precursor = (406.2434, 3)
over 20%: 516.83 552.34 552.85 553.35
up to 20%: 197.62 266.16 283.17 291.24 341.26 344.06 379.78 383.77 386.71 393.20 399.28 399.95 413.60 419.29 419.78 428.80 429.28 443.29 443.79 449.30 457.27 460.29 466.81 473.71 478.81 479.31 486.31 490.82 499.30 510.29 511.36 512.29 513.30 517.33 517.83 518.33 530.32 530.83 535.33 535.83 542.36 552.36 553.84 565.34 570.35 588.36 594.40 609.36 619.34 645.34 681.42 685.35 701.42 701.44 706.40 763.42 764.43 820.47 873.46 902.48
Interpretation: IAIRGPVSRTF (99%)
Theoretical neutral mass: 1215.7088 Da; Error: -0.3 ppm; Share of listed intensity explained: 36%; Cleavages seen: 7 of 10; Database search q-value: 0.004; Observed mass: 1215.708 Da; Peptide ends: one end was not made by the enzyme; Order not shown by the fragments: S8-F11
Peak identities:
| m/z | ion |
|---|---|
| 460.29 | y8++ |
| 510.29 | y4+ |
| 516.83 | y9++ |
| 552.34 | y10++ |
| 609.36 | y5+ |
| 706.40 | y6+ |
| 763.42 | y7+ |

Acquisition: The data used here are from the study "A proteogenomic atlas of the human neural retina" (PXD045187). Taxonomy: Homo sapiens. Proteins were cut into peptides with chymotrypsin. Spectra from timsTOF Pro 2. Fragment m/z values are accurate only to about 0.5.